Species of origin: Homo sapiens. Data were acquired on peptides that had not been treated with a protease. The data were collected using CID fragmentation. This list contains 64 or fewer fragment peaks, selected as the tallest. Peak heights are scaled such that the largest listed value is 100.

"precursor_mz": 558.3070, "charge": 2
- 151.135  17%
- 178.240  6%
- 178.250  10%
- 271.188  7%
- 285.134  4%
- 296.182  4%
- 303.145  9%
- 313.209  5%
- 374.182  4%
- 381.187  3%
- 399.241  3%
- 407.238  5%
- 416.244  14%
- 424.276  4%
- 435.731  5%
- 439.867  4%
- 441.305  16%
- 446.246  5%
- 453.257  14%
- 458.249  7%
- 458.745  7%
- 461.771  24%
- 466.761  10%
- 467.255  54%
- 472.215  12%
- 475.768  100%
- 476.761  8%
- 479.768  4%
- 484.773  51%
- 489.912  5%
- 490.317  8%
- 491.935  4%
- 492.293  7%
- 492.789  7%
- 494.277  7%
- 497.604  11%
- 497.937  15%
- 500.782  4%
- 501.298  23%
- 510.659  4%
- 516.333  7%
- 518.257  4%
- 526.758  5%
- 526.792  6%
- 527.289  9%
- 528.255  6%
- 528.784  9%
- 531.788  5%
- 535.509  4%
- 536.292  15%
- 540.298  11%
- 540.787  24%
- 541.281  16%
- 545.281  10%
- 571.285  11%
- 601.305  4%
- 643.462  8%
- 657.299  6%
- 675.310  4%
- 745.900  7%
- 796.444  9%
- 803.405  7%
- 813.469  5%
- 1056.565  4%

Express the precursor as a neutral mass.
The m/z less the proton mass (1.00728), all multiplied by 2, is 1114.599 Da.

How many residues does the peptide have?
Peptide length = 9 residues.

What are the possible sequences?
RRKEATAHF, 99%

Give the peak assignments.
475.768 -> b8++; 467.255 -> b8-NH3++; 441.305 -> b3; 466.761 -> b8-H2O++; 796.444 -> b7-NH3; 303.145 -> y2; 803.405 -> y7; 657.299 -> y6-H2O; 528.255 -> y5-H2O; 407.238 -> b7++; 313.209 -> b2; 813.469 -> b7; 296.182 -> b2-NH3; 285.134 -> y2-H2O; 675.310 -> y6; 424.276 -> b3-NH3; 374.182 -> y3; 381.187 -> ATAH internal